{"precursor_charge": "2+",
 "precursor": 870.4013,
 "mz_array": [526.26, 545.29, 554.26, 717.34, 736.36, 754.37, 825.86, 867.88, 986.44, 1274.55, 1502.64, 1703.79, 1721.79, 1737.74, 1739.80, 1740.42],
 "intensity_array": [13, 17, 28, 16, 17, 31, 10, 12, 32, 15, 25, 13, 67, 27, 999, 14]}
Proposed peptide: HSTEVTVGPDGDLPC(+57.02)R
Match confidence: 90%
Next best: nothing close
Modified residues: carbamidomethylation on C15 | Theoretical neutral mass: 1738.7944 Da | Precursor mass error: -3.7 ppm | Matched intensity: 86% | Bonds covered: 4 of 15 | From protein: Protein arginine N-methyltransferase 7 (Prmt7, Q922X9) | Measured neutral mass: 1738.788 Da | Order taken from the database: H1-V5, T6-V7, G8-D10, G11-D12, L13-R16
Identified fragments: a_5 = 526.26 | y_4 = 545.29 | b_5 = 554.26 | y_6 = 717.34 | b_7-H2O = 736.36 | b_7 = 754.37 | y_9 = 986.44 | parent = 1739.80

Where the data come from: The biological material was derived from Mus musculus. Sample conditions: treatment: proximity-dependent biotinylation of Lima1 interactors; extract: anti-biotin antibody enrichment of biotinylated peptides. The enzyme used for digestion was trypsin. Mass spectrometer: timsTOF Pro. Fragments with a clear isotope pattern were recalculated as singly charged ions.